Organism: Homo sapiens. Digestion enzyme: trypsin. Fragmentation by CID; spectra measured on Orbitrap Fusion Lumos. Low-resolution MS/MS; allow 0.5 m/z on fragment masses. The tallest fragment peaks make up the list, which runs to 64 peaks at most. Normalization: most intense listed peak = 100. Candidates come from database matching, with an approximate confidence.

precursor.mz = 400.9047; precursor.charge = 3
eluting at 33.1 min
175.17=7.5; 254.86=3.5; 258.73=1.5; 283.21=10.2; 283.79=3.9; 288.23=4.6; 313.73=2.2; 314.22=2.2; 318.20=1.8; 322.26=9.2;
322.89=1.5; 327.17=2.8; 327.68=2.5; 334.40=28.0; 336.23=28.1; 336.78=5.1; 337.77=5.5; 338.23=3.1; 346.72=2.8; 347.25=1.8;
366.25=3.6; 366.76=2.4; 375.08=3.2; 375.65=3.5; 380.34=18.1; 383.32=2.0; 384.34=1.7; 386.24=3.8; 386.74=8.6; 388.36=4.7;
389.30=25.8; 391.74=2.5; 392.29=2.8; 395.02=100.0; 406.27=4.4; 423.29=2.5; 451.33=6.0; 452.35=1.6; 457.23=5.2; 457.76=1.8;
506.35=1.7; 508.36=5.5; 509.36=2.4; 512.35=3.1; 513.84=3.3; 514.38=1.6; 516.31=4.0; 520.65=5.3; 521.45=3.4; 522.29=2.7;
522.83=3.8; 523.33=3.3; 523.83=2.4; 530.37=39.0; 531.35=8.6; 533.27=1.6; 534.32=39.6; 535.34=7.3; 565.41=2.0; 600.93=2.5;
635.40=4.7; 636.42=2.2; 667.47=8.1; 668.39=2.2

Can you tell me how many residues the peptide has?
Its length is 7 residues.

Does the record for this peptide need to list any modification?
Yes, the peptide carries a TMTpro tag on the N-terminus.

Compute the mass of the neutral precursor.
1199.692 Da, which is the difference m/z − 1.00728 multiplied by 3.

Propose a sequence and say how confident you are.
[TMTpro]-TQHEILR
ID confidence: probable

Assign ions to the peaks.
175.17: y1, 288.23: y2, 334.40: y5++, 336.23: b3++, 383.32: y3-H2O, 389.30: y6-H2O++, 395.02: prec-H2O+++, 406.27: b1, 513.84: b6++, 516.31: b2-H2O, 530.37: y4, 531.35: y4 13C, 534.32: b2, 535.34: b2 13C, 667.47: y5, 668.39: y5 13C